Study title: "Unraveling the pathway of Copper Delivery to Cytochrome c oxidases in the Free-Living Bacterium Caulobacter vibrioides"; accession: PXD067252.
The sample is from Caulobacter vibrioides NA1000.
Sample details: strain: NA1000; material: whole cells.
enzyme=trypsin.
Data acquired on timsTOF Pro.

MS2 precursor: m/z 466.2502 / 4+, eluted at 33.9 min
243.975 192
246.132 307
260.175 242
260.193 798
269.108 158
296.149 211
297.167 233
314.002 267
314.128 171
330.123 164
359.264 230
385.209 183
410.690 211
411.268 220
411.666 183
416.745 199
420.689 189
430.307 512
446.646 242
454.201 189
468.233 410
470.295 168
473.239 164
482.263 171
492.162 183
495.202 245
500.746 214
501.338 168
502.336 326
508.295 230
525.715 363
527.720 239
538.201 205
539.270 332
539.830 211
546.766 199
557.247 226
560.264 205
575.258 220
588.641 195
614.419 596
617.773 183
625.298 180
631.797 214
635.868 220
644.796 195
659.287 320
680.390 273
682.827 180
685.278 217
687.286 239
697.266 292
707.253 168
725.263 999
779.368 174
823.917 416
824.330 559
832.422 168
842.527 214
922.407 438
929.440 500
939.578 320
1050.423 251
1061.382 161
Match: VVDDYGHHPVEIAAVLK
Certainty: 99%
Modifications: none | Formula: C85H132N22O25 | Mass error: -0.9 ppm | Bond coverage: 10 of 16 | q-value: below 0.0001 | Protein's organism: Caulobacter vibrioides | Observed mass: 1860.972 Da | Residues whose order the peaks leave open: D3-Y5, G6-H8, L16-K17
Ion assignments: y2 = 260.19; y3 = 359.26; internal-EIAA = 385.21; y4 = 430.31; y9(2+) = 470.30; y5 = 501.34; b10(2+) = 560.26; y6 = 614.42; y12(2+) = 635.87; y15-NH3(2+) = 823.92; y15(2+) = 832.42; y8 = 842.53; y9 = 939.58